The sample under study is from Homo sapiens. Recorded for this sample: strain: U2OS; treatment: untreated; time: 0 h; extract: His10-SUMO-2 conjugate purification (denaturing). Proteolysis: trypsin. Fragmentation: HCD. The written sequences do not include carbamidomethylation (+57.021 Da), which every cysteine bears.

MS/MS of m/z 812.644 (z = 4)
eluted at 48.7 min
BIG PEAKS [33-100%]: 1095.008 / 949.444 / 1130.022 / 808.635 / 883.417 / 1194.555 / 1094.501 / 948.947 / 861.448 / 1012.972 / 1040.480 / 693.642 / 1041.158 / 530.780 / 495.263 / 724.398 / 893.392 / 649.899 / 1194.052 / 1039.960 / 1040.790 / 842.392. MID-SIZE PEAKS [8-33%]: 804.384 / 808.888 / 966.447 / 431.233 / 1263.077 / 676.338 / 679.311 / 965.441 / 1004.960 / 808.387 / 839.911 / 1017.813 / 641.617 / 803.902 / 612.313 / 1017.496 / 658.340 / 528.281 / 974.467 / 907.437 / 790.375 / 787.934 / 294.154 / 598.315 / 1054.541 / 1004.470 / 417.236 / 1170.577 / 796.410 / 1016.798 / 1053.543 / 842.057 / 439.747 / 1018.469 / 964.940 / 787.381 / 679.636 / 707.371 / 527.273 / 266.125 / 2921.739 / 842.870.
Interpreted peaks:
ion	m/z
y7	787.381
y11^2+	658.340
y14^2+	839.911
y15^2+	883.417
y16^2+	948.947
y17^2+	1012.972
y18^2+	1094.501
y19^2+	1130.022
y20^2+	1194.052
y21^3+	842.057
y23^3+	907.437
y26^3+	1016.798
y27^3+	1040.480
b5	528.281
b7	724.398
b8	861.448
b8^2+	431.233
b9^2+	495.263
b10^2+	530.780
b11^2+	612.313
b12^2+	676.338
y10-NH3	1170.577
y17-NH3^2+	1004.470
b7-NH3	707.371
p-NH3^4+	808.387
internal HQ	266.125
p-NH3^4+ isotope	808.635
p-NH3^4+ 2nd isotope	808.888
y16^2+ isotope	949.444
y18^2+ isotope	1095.008
y20^2+ isotope	1194.555
Possible sequences:
1) KAEAQPVHQAYQMSSFEQPFRAPYHGSR - 90%
Elemental formula: C144H211N43O42S; Theoretical neutral mass: 3246.5417 Da; Matched intensity: 61%; Backbone bonds with an ion: 13 of 27; Protein: Zinc finger protein 148 (ZNF148, Q9UQR1); Location: 714-741; Residues the ladder does not order: E3-Q5, P6-V7, S15-E17, Q18-R21, A22-R28